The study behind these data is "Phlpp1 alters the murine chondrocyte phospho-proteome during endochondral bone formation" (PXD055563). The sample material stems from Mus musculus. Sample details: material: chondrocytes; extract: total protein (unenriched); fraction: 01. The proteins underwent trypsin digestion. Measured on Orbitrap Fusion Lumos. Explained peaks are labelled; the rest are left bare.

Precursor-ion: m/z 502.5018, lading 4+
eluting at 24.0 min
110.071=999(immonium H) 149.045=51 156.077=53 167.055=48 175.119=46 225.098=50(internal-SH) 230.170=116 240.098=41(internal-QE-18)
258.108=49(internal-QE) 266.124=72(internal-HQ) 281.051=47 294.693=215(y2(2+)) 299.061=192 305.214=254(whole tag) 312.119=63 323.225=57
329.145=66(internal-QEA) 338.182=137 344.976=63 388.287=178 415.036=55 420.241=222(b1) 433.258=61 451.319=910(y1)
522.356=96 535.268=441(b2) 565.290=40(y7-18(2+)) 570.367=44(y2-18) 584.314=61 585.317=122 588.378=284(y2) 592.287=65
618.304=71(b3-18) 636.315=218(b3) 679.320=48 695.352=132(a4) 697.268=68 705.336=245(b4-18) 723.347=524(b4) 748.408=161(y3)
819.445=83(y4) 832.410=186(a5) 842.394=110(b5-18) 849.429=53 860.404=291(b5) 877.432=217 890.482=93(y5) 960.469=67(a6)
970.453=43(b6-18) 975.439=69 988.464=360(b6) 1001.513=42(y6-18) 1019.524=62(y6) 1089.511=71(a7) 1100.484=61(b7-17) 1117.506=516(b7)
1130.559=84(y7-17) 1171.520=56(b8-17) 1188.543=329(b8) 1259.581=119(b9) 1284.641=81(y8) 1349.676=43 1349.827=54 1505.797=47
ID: [TMTpro]-DDTSHQEAAC[Carbamidomethyl]HK[TMTpro]
How sure: very strong, 99%
Modified residues: a TMTpro tag on the N-terminus, carbamidomethylation on C10 and a TMTpro tag on K12
Monoisotopic mass: 2005.9773 Da
Error: +0.4 ppm
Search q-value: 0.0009
Species: Bos taurus
Observed mass: 2005.978 Da
Specificity: one end was not made by the enzyme
Order not shown by the fragments: none